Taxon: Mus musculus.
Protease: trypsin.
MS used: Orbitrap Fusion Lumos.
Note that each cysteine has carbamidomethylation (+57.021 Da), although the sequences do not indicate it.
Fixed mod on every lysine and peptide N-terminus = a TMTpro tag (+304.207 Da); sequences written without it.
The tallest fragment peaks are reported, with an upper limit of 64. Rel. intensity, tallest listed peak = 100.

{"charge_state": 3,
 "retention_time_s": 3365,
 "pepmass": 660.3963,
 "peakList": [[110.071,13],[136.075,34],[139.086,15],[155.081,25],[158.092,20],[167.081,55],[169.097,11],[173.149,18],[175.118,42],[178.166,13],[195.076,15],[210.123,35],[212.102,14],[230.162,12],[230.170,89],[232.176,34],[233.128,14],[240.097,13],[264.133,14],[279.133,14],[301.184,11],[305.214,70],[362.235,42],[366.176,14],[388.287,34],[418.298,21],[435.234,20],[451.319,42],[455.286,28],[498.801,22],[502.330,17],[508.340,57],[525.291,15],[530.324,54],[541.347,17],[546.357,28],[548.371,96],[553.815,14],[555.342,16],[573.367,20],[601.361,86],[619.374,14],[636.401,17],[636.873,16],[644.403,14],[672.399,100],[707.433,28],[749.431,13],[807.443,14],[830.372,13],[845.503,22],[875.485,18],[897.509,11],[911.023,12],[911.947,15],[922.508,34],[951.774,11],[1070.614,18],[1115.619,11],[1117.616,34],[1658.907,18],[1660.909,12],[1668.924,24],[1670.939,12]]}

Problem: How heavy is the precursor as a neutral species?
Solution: First m/z − 1.00728, then × 3: 1978.167 Da.

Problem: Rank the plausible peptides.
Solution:
* GKDSLYAQGK (confidence 0.99)

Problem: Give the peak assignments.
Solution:
mz,ion
451.319,y1
508.340,y2
636.401,y3
707.433,y4
1070.614,y7
362.235,b1
455.286,b3²⁺
498.801,b4²⁺
555.342,b5²⁺
636.873,b6²⁺
672.399,b7²⁺
619.374,y3-NH3
136.075,immonium Y
305.214,intact tag

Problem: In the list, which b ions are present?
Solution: b1, b3, b4, b5, b6 and b7.

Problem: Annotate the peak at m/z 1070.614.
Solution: At m/z 1070.614 the ion is y7, which denotes the last 7 residues (SLYAQGK), charge 1+.